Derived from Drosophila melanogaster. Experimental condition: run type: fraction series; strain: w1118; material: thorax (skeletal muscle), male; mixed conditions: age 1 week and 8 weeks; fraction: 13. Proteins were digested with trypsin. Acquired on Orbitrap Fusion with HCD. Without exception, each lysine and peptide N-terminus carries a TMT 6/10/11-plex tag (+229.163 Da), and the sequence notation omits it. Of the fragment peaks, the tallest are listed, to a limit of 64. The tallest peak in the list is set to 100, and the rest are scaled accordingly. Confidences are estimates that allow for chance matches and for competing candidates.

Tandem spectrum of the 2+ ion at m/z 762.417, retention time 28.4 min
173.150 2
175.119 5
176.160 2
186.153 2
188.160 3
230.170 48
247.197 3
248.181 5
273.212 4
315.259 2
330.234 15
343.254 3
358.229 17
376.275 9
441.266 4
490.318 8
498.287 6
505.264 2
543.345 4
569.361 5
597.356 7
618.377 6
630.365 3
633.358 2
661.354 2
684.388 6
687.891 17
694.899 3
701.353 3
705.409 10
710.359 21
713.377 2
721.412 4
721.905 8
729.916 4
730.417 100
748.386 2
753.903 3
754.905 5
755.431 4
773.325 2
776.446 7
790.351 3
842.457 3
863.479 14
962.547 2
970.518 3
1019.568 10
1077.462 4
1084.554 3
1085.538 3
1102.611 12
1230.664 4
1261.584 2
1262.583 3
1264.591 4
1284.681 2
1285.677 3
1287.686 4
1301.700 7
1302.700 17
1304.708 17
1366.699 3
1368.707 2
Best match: QM[Oxidation]GVSASQNK (firm, 99%)
Elemental formula: C57[13C]8H112N16[15N]2O21S
Explained intensity: 61%
Bonds covered: 9 of 9
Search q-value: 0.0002
Stretches of unproven order: none
Peak identities: 730.42 precursor-CH4SO++ | 230.17 whole tag | 358.23 b1 | 330.23 a1 | 863.48 y6 | 1102.61 y9-CH4SO | 1019.57 y8 | 705.41 y4 | 376.28 y1 | 490.32 y2 | 776.45 y5 | 597.36 b4-CH4SO | 498.29 b3-CH4SO | 684.39 b5-CH4SO | 618.38 y3 | 441.27 b2-CH4SO | 1084.55 b9-CH4SO | 970.52 b8-CH4SO | 842.46 b7-CH4SO | 753.90 precursor-NH3++ | 962.55 y7 | 661.35 b4 | 633.36 a4 | 505.26 b2 | 748.39 b5